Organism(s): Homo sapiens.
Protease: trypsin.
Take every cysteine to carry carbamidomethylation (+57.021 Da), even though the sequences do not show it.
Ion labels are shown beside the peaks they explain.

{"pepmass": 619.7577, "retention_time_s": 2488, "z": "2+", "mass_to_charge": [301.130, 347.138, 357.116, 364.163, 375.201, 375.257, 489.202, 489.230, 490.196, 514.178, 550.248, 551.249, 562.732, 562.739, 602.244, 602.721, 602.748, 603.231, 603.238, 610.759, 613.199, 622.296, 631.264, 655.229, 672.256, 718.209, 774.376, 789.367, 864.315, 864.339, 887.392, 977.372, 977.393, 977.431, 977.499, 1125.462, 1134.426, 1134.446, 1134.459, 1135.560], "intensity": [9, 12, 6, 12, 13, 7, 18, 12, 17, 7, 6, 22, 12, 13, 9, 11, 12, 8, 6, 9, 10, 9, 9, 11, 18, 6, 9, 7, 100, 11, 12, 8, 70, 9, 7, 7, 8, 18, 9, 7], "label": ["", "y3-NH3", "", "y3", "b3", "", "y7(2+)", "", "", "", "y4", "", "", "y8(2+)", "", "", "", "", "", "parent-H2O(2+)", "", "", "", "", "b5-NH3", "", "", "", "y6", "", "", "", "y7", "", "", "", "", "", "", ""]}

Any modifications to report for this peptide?
Yes. To report: phosphorylation on Y4.

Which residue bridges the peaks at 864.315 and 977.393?
That is a gap of 113.078, so it matches leucine or isoleucine (L/I) (residue mass 113.084).

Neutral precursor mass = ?
From (m/z − 1.00728) × 2 we get 1237.501 Da.

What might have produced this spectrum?
NFLY(+79.97)AWCGK
Assignment confidence: near certain, 99%
Competing matches: none close

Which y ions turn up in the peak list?
y3, y4, y6, y7 and y8.